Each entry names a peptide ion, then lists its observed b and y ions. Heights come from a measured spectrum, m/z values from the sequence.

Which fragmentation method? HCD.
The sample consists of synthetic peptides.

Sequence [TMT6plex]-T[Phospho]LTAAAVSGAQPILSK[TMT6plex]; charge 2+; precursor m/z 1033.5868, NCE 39
376.28 59 y1
411.18 24 b1
463.31 61 y2
524.27 3 b2
576.39 51 y3
689.48 4 y4
696.35 6 b4
767.39 13 b5
786.53 100 y5
838.43 15 b6
914.59 10 y6
937.50 6 b7
985.62 8 y7
1042.65 16 y8
1129.68 26 y9
1228.75 9 y10
1299.78 9 y11
1370.82 5 y12
1441.86 4 y13
1542.91 5 y14

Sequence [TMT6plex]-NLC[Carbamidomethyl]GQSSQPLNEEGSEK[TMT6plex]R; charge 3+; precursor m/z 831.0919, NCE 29
175.12 30 y1
266.69 63 y2++
331.21 3 y3++
344.21 50 b1
374.73 4 y4++
403.24 57 y5++
457.30 41 b2
467.76 43 y6++
532.38 11 y2
589.30 20 y8++
617.33 45 b3
674.35 22 b4
694.37 100 y10++
758.40 7 y11++
801.92 15 y12++
802.41 65 b5
805.47 29 y5
845.43 26 y13++
889.44 27 b6
909.46 7 y14++
934.52 20 y6
937.97 28 y15++
976.47 31 b7
1017.99 44 y16++
1063.56 19 y7
1074.53 26 y17++
1104.53 91 b8
1159.08 40 b17++
1177.60 29 y8
1290.69 9 y9
1314.67 9 b10
1387.74 71 y10
1428.71 6 b11
1515.80 6 y11
1557.75 8 b12
1686.80 8 b13
1689.86 6 y13
1959.89 6 b16

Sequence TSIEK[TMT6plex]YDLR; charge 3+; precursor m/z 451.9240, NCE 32
175.12 25 y1
189.09 11 b2
288.20 100 y2
403.23 4 y3
462.28 17 y5++
526.80 45 y6++
566.29 11 y4
583.34 41 y7++
590.33 6 b8++
626.86 26 y8++

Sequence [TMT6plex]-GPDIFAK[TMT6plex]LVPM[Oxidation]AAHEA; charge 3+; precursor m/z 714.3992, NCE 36
219.10 1 y2
287.19 3 b1
356.16 25 y3
427.19 4 y4
498.23 2 y5
499.27 16 b3
594.36 24 b7++
612.36 5 b4
650.91 43 b8++
700.44 100 b9++
742.32 6 y7
748.97 2 b10++
759.42 2 b5
822.48 7 b11++
830.46 1 b6
858.00 9 b12++
893.52 13 b13++
962.05 1 b14++
1399.87 1 b9

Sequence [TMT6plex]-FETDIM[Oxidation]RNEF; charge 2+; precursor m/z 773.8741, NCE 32
166.09 1 y1
377.24 12 b1
409.17 1 y3
506.28 15 b2
565.27 6 y4
569.79 4 b7++
607.33 5 b3
626.81 3 b8++
691.33 10 b9++
722.36 100 b4
825.39 14 y6
835.44 25 b5
940.42 1 y7
982.48 5 b6
1041.47 3 y8
1170.51 2 y9

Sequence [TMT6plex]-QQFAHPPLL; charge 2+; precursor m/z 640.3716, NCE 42
132.10 1 y1
245.19 14 y2
342.24 44 y3
358.23 32 b1
421.23 14 b5++
439.29 67 y4
469.76 3 b6++
486.29 64 b2
633.36 85 b3
704.39 100 b4
841.45 14 b5

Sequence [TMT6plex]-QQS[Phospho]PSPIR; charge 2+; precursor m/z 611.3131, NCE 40
175.12 76 y1
358.23 38 b1
385.26 31 y3
472.29 3 y4
486.29 18 b2
569.34 100 y5

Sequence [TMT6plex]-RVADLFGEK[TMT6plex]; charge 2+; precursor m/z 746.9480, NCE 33
376.28 32 y1
386.27 18 b1
485.34 4 b2
494.79 1 b7++
505.32 4 y2
556.38 5 b3
559.31 2 b8++
562.34 13 y3
671.40 100 b4
709.41 10 y4
784.49 5 b5
822.49 77 y5
931.56 2 b6
937.52 5 y6
988.58 2 b7
1008.56 5 y7
1107.62 12 y8
1117.62 10 b8

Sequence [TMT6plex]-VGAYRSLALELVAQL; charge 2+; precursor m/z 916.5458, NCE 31
260.16 13 y2
329.24 9 b1
331.20 7 y3
386.26 2 b2
430.27 2 y4
457.30 2 b3
524.31 1 b8++
580.85 4 b9++
645.37 46 b10++
688.40 5 y12++
701.92 77 b11++
751.45 100 b12++
776.46 2 b5
786.97 78 b13++
851.00 67 b14++
1047.61 2 b8
1160.70 4 b9
1289.74 10 b10
1402.83 10 b11
1446.83 3 y13
1501.89 13 b12
1503.85 5 y14
1572.93 13 b13

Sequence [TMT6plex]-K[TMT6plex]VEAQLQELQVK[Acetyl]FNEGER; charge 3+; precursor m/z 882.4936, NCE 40
175.12 27 y1
294.22 12 b1++
304.16 2 y2
343.75 10 b2++
361.18 27 y3
408.27 53 b3++
443.79 29 b4++
490.23 8 y4
507.82 100 b5++
564.36 36 b6++
587.43 16 b1
604.27 10 y5
628.39 40 b7++
686.50 7 b2
692.91 28 b8++
749.46 5 b9++
751.34 20 y6
815.54 17 b3
886.58 16 b4
921.44 21 y7
1014.63 21 b5
1020.51 20 y8
1127.72 7 b6
1148.57 14 y9
1255.78 3 b7
1261.65 11 y10
1384.82 3 b8
1390.70 6 y11
1518.75 2 y12

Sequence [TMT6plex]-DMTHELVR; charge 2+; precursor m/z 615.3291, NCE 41
175.12 95 y1
274.19 10 y2
327.19 2 y5++
345.20 40 b1
357.68 74 b4++
387.27 31 y3
422.20 100 b5++
443.23 2 y7++
476.24 21 b2
478.74 18 b6++
516.31 9 y4
528.27 1 b7++
577.29 71 b3
653.37 13 y5
714.34 32 b4
754.42 11 y6
843.39 38 b5
885.46 49 y7
956.47 12 b6

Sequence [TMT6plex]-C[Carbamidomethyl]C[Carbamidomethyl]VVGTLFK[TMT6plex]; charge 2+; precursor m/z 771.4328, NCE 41
376.28 100 y1
390.20 28 b1
523.34 25 y2
550.23 38 b2
636.43 16 y3
649.30 39 b3
737.48 4 y4
748.37 28 b4
794.50 23 y5
805.39 16 b5
893.57 11 y6
906.44 16 b6
1019.52 9 b7
1152.66 4 y8
1166.59 5 b8

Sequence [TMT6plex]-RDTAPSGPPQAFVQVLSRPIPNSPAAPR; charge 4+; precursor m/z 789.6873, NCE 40
172.11 1 y3++
175.12 14 y1
193.64 1 b1++
251.15 11 b2++
256.15 3 y5++
272.17 16 y2
301.68 6 b3++
337.20 13 b4++
343.21 3 y3
385.72 9 b5++
386.27 4 b1
405.22 2 y8++
414.25 3 y4
429.24 16 b6++
457.75 52 b7++
501.30 7 b2
506.27 64 b8++
511.30 13 y5
554.80 13 b9++
588.34 3 y11++
598.33 6 y6
602.35 6 b3
618.83 52 b10++
631.85 6 y12++
654.35 37 b11++
673.38 22 b4
688.39 14 y13++
712.37 3 y7
715.74 3 y20+++
727.88 18 b12++
737.93 20 y14++
748.09 7 y21+++
770.44 3 b5
777.42 11 b13++
783.11 2 b20+++
801.96 38 y15++
809.43 34 y8
828.46 2 y24+++
841.45 12 b14++
851.49 35 y16++
857.47 13 b6
882.48 2 b23+++
890.98 2 b15++
914.49 63 b7
922.51 3 y9
925.03 41 y17++
938.51 1 b25+++
947.52 1 b16++
960.54 52 y18++
994.54 2 b27+++
1011.54 1 b8
1019.56 53 y10
1024.57 28 y19++
1073.10 100 y20++
1121.63 8 y21++
1150.14 5 y22++
1175.66 2 y11
1193.65 7 y23++
1222.68 2 b21++
1236.65 3 b10
1242.18 4 y24++
1262.70 2 y12
1277.70 2 y25++
1279.71 5 b22++
1307.69 3 b11
1328.22 2 y26++

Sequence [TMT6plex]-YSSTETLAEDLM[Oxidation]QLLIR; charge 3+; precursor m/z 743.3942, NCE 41
175.12 82 y1
288.20 47 y2
393.23 28 b1
401.29 43 y3
480.27 24 b2
514.37 18 y4
567.30 31 b3
642.43 36 y5
668.35 53 b4
789.47 13 y6
797.39 98 b5
898.44 100 b6
902.55 6 y7
1011.52 20 b7
1146.62 7 y9
1326.63 18 b10